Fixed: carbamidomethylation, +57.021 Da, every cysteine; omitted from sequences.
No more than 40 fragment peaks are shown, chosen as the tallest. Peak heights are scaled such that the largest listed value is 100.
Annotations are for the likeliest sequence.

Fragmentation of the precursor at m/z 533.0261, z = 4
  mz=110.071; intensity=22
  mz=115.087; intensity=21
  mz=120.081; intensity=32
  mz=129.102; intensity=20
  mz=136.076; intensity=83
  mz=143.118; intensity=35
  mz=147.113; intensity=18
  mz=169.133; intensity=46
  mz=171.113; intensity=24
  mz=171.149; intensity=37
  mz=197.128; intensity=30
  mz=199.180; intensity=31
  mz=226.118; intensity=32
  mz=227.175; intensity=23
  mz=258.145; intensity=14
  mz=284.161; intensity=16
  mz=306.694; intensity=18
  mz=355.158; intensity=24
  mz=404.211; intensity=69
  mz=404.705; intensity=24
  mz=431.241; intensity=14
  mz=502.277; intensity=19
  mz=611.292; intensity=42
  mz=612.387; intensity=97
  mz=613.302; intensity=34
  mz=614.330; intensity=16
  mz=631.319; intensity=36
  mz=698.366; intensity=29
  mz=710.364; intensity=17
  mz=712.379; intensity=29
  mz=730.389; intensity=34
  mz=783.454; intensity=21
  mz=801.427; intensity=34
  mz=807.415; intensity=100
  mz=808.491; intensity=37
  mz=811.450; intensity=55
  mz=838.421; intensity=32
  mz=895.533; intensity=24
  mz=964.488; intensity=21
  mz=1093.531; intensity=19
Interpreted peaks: 147.113 = y1; 431.241 = y3; 502.277 = y4; 631.319 = y5; 730.389 = y6; 801.427 = y7; 964.488 = y8; 1093.531 = y9; 611.292 = y10^2; 698.366 = b6; 811.450 = b7; 129.102 = y1-H2O; 613.302 = y5-H2O; 712.379 = y6-H2O; 171.149 = a2; 783.454 = a7; 710.364 = prec^3; 143.118 = AV-CO internal; 171.113 = AV internal; 226.118 = PQ internal; 355.158 = PQE internal; 110.071 = immonium H; 120.081 = immonium F; 136.076 = immonium Y
Leading candidate: VVDRPMLPQEYAVEAHFK [confident, 99%]
Formula: C97H149N25O27S; Monoisotopic mass: 2128.0775 Da; Precursor mass error: -1.1 ppm; Cleavages seen: 11 of 17; Precursor neutral mass: 2128.075 Da; Order not shown by the fragments: V1-M6, H16-F17

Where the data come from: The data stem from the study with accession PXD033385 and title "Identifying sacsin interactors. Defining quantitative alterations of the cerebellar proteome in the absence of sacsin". Organisms in this study: Homo sapiens and Mus musculus. Recorded for this sample: strain: C57BL/6; material: cerebellum; genotype: Sacs knockout; extract: whole tissue lysate (8 M urea); method: Orbitrap Exploris 480. The peptides come from proteins digested with trypsin. The peptide ions were fragmented by HCD.